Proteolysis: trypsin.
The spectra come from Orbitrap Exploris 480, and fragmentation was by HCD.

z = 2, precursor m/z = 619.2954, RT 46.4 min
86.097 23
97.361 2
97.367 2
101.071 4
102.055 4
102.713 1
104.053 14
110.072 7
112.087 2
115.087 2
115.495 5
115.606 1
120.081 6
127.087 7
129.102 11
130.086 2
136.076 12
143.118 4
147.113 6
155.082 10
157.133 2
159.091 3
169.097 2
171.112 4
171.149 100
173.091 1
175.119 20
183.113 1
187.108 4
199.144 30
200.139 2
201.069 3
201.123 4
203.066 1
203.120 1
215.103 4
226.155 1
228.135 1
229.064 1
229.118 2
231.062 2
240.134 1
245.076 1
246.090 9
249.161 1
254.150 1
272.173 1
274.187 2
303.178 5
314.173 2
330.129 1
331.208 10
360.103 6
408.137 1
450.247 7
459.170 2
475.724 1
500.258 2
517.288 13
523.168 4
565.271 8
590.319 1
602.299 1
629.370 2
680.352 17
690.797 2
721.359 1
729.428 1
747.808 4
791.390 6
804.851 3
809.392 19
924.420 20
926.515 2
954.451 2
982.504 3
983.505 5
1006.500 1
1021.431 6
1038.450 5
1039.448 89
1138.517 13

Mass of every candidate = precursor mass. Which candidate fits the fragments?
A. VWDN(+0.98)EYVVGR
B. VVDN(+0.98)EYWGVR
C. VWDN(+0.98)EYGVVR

Best fit: B

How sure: very strong, 99%
Peak assignments:
102.055: immonium E
112.087: immonium R-NH3
136.076: immonium Y
159.091: immonium W
171.149: a2
175.119: y1
187.108: internal-VD-CO
199.144: b2
203.066: internal-DN(+0.98)-CO
215.103: internal-VD
231.062: internal-DN(+0.98)
245.076: internal-N(+0.98)E
274.187: y2
314.173: b3
330.129: internal-VDN(+0.98)
331.208: y3
360.103: internal-DN(+0.98)E
408.137: internal-N(+0.98)EY
459.170: internal-VDN(+0.98)E
500.258: y4-NH3
517.288: y4
523.168: internal-DN(+0.98)EY
680.352: y5
791.390: y6-H2O
809.392: y6
924.420: y7
1021.431: y8-H2O
1039.448: y8
1138.517: y9